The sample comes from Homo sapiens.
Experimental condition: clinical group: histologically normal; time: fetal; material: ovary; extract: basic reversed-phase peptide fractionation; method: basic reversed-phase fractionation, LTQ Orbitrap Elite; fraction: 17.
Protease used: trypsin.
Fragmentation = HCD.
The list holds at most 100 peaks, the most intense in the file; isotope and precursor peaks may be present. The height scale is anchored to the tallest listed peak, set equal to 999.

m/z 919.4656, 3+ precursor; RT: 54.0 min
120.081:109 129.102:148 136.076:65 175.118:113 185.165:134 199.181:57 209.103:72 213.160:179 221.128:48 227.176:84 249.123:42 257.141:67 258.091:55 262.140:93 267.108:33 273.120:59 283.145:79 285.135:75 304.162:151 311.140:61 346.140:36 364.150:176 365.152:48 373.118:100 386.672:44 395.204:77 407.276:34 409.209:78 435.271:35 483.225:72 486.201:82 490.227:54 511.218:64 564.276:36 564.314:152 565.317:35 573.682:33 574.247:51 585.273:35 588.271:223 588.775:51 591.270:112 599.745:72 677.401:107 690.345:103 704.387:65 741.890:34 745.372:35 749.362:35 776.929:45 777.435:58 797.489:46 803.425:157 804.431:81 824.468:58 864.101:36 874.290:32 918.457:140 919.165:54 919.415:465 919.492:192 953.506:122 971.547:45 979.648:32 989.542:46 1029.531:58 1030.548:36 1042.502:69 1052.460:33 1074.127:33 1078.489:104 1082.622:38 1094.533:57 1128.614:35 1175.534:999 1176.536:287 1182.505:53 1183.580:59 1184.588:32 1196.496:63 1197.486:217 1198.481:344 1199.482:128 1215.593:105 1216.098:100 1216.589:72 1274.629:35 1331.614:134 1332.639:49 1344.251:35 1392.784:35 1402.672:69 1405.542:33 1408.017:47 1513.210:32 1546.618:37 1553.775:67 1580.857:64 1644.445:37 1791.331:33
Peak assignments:
m/z 1175.534: y10
m/z 1176.536: y10 13C
m/z 588.271: y10^2
m/z 213.160: int. LV
m/z 803.425: y7
m/z 564.314: b5
m/z 304.162: y2
m/z 185.165: int. LV-CO
m/z 1331.614: y12
m/z 953.506: b8
m/z 175.118: y1
m/z 591.270: y5
m/z 120.081: imm. F
m/z 677.401: b6
m/z 1078.489: y9
m/z 690.345: y6
m/z 373.118: int. PC[Carbamidomethyl]D
m/z 227.176: b2
m/z 486.201: int. PC[Carbamidomethyl]DL
m/z 804.431: y7 13C
m/z 209.103: int. AH
m/z 1402.672: y13
m/z 1580.857: b15
m/z 273.120: int. SNA
m/z 824.468: b7
m/z 199.181: a2
m/z 258.091: int. PC[Carbamidomethyl]
m/z 490.227: y4
m/z 588.775: y10^2 13C
m/z 574.247: y5-NH3
m/z 565.317: b5 13C
m/z 585.273: int. PC[Carbamidomethyl]DLV
m/z 435.271: b4
m/z 1274.629: y11
m/z 407.276: a4
m/z 267.108: int. HE
What it could be:
* LLAHEIFEKSNAAGVPC[Carbamidomethyl]DLVTGEER selected as M+1 (fairly confident, 90%)
Monoisotopic mass: 2754.3647 Da; Intensity explained: 48%; Bonds covered: 17 of 24; Protein match: ATP-dependent RNA helicase SUPV3L1, mitochondrial (SUPV3L1, Q8IYB8); Protein positions: 235-259; Measured neutral mass: 2755.375 Da (M+1 peak)